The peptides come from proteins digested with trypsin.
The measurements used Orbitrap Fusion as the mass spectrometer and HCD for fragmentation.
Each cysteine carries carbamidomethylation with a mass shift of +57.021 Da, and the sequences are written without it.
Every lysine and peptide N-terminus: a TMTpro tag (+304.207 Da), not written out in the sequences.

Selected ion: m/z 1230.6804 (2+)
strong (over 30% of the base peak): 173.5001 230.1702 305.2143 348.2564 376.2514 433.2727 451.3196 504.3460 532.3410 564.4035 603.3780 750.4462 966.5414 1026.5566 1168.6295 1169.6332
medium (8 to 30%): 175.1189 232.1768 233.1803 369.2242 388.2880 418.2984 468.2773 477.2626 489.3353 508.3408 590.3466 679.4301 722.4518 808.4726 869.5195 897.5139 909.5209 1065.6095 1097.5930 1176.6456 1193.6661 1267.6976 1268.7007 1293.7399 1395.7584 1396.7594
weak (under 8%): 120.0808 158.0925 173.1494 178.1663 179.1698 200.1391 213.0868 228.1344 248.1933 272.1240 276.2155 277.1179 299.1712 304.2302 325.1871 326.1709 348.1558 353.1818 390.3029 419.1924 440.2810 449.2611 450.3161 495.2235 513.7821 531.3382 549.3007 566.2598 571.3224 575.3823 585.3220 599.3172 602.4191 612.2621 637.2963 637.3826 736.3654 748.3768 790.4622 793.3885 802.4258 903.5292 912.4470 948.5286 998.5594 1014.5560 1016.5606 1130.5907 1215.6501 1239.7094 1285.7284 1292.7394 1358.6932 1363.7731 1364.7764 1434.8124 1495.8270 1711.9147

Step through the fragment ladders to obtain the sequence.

A precursor at m/z 1230.6804 with charge 2+ means a neutral mass of 2459.346 Da.

y series, C-terminal end first, starting from the mass of water plus a proton (19.018):
y1 451.3196: +432.3018 = K(+304.21)
y2 564.4035: +113.0839 = L/I
y3 679.4301: +115.0266 = D
y4 808.4726: +129.0425 = E
y5 909.5209: +101.0483 = T
y6 966.5414: +57.0205 = G
y7 1065.6095: +99.0681 = V
y8 1193.6661: +128.0566 = Q
y9 1292.7394: +99.0733 = V
y10 1363.7731: +71.0337 = A
y11 1434.8124: +71.0393 = A
Whole peptide (MH+) minus the last y ion: 1025.54 = residues left unassigned

The b-ion series, read from the N-terminus, with a start of 1.007 (one proton):
b1 376.2514: +375.2441 = A with the terminal +304.21
b2 433.2727: +57.0213 = G
b3 532.3410: +99.0683 = V
b4 603.3780: +71.0370 = A
b5 750.4462: +147.0682 = F
b6 897.5139: +147.0677 = F
b7 1026.5566: +129.0427 = E
b8 1097.5930: +71.0364 = A
b9 1168.6295: +71.0365 = A
b10 1267.6976: +99.0681 = V
b11 1395.7584: +128.0608 = Q

AGVAFFEAAVQVGTEDLK, calculated mass 2459.356 Da, is the peptide that was matched. The steps do not tell L from I, so the letters chosen there are not shown by the ladders.

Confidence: 0.99
Peak identities: [(451.32, "y1"), (564.40, "y2"), (679.43, "y3"), (808.47, "y4"), (909.52, "y5"), (966.54, "y6"), (1065.61, "y7"), (1193.67, "y8"), (1292.74, "y9"), (1363.77, "y10"), (1434.81, "y11"), (1014.56, "y16^2"), (376.25, "b1"), (433.27, "b2"), (532.34, "b3"), (603.38, "b4"), (750.45, "b5"), (897.51, "b6"), (1026.56, "b7"), (1097.59, "b8"), (1168.63, "b9"), (1267.70, "b10"), (1395.76, "b11"), (790.46, "y4-H2O"), (948.53, "y6-H2O"), (1176.65, "y8-NH3"), (348.26, "a1"), (504.35, "a3"), (575.38, "a4"), (722.45, "a5"), (869.52, "a6"), (998.56, "a7"), (1239.71, "a10"), (200.14, "int. VQ-CO"), (228.13, "int. VQ"), (272.12, "int. EAA"), (277.12, "int. FE"), (299.17, "int. AVQ"), (348.16, "int. FEA"), (419.19, "int. FEAA"), (495.22, "int. AFFE"), (120.08, "F immonium"), (305.21, "whole tag"), (1169.63, "b9 isotope"), (1268.70, "b10 isotope"), (1364.78, "y10 isotope"), (1396.76, "b11 isotope")]